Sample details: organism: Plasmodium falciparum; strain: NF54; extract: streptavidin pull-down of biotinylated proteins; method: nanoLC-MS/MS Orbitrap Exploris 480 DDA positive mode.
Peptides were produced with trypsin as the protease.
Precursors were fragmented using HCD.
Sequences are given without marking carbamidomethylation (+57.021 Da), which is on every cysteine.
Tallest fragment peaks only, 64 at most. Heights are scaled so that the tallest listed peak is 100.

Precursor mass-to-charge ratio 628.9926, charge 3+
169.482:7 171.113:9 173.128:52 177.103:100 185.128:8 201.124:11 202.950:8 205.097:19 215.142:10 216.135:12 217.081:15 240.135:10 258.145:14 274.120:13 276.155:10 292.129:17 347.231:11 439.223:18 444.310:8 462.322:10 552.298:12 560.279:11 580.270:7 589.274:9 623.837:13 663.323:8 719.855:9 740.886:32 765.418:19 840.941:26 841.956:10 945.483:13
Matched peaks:
173.128,int(SI-CO)
177.103,a2
201.124,int(SI)
205.097,b2
217.081,int(TD)
258.145,y2-H2O
274.120,b3-H2O
276.155,y2
292.129,b3
439.223,y3
552.298,y4
623.837,y10-H2O++
740.886,y12++
765.418,y6
840.941,y14++
Proposed sequence: GFSITDEEKINVLYEK - good, 90%
PTMs: none | Theoretical neutral mass: 1883.9517 Da | Error: +2.3 ppm | Bond coverage: 7 of 15 | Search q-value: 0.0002 | Neutral mass: 1883.956 Da | Stretches of unproven order: G1-F2, T5-I10, N11-V12, E15-K16